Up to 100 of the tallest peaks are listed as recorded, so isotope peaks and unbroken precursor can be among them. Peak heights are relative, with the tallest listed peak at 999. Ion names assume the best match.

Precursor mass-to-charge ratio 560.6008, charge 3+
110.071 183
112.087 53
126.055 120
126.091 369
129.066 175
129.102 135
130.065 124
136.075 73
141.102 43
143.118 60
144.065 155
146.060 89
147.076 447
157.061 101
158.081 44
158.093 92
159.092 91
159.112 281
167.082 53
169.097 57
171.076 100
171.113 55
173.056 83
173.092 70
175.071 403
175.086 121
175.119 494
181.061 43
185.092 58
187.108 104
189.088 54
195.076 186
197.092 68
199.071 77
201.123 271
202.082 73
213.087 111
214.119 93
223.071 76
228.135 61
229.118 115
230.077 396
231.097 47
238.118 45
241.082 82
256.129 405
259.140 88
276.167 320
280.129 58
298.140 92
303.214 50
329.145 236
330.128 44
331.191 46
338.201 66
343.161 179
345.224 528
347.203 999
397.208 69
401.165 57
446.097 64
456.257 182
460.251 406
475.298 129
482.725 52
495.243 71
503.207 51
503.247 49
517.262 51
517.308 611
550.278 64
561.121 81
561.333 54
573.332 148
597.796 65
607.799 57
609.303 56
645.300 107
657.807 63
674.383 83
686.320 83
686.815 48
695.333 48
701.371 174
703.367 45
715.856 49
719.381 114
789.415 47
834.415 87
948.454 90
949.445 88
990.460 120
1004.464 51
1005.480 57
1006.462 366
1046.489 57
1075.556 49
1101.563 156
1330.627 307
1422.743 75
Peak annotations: no ion series assigned
Top hit: no reliable match
Precursor neutral mass: 1678.781 Da

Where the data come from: Sample: Homo sapiens. Sample details: strain: HEK293T; material: cell lysate pulldown; extract: neutravidin affinity pulldown. Digestion protease: trypsin. The mass spectrometer was Orbitrap Exploris 480. Fragment m/z values are singly charged equivalents where a charge could be assigned, and as recorded otherwise.